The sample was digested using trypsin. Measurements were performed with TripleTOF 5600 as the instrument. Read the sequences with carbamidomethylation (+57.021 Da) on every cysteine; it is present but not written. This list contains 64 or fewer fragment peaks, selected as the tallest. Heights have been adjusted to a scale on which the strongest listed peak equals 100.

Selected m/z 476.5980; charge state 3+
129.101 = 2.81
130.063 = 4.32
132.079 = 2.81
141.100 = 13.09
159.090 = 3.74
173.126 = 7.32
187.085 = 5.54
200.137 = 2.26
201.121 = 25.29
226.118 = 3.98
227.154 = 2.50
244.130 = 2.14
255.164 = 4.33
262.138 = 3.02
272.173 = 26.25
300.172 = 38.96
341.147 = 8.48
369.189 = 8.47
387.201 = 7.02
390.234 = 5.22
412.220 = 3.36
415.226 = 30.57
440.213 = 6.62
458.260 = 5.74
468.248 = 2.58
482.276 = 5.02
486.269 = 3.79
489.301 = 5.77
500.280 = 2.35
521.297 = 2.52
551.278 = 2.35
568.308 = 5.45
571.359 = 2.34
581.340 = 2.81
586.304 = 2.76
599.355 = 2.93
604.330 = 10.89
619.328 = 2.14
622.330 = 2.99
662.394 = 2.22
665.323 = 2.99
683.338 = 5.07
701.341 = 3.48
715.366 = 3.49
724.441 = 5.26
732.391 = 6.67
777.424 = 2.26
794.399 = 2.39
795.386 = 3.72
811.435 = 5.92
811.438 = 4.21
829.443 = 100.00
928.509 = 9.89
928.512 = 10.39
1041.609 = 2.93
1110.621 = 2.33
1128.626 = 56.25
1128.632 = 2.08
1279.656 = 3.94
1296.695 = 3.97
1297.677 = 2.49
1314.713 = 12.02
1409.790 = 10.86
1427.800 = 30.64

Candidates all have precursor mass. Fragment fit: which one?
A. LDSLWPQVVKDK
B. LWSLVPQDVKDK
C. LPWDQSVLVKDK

B fits best. Matched b and y ions stand at 5 for A, 16 for B and 4 for C.

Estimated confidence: confident
Identified fragments:
129.101: y1-H2O
159.090: Imm-W
226.118: internal PQ
244.130: y2-H2O
262.138: y2
272.173: a2
300.172: b2
341.147: internal PQD
369.189: b3-H2O
387.201: b3
390.234: y3
415.226: y7²⁺
440.213: internal VPQD
482.276: b4-H2O
486.269: internal WSLV
489.301: y4
500.280: b4
521.297: y9²⁺
568.308: internal PQDVK
571.359: a5
581.340: b5-H2O
599.355: b5
604.330: y5
683.338: internal PQDVKD
715.366: y6-NH3
732.391: y6
811.435: y7-H2O
829.443: y7
928.509: y8
1041.609: y9
1110.621: y10-H2O
1128.626: y10
1296.695: y11-H2O
1297.677: y11-NH3
1314.713: y11